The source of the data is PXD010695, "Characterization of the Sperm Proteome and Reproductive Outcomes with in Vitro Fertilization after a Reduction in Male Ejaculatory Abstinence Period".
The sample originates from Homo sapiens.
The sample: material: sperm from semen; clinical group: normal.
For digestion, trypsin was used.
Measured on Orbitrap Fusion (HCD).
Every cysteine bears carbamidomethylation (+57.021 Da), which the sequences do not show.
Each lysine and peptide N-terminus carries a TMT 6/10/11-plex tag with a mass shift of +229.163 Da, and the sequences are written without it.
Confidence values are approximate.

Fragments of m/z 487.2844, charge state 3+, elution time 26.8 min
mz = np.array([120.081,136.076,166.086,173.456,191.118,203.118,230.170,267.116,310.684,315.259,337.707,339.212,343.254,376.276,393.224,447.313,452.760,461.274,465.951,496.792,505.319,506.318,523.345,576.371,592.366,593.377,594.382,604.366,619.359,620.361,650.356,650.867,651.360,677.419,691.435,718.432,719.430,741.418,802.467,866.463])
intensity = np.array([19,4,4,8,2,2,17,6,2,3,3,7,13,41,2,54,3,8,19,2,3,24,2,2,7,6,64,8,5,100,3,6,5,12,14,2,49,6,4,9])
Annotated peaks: 376.276: y1, 447.313: y2, 594.382: y3, 741.418: y4, 343.254: b1, 506.318: b2, 620.361: b3, 719.430: b4, 866.463: b5, 576.371: y3-H2O, 677.419: y4-CH4SO, 802.467: b5-CH4SO, 315.259: a1, 592.366: a3, 691.435: a4, 465.951: precursor-CH4SO^3+, 120.081: immonium F, 136.076: immonium Y, 230.170: tag ion
Sequence: LYNVM[Oxidation]FAK [0.99]
PTMs: oxidation on M5; Formula: C63[13C]8H112N12[15N]2O16S; Theoretical neutral mass: 1458.8311 Da; Bond coverage: 7 of 7; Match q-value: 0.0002; From protein: A-kinase anchor protein 3 (AKAP3, O75969); Location: 381-388; Precursor neutral mass: 1458.831 Da; Residues the ladder does not order: none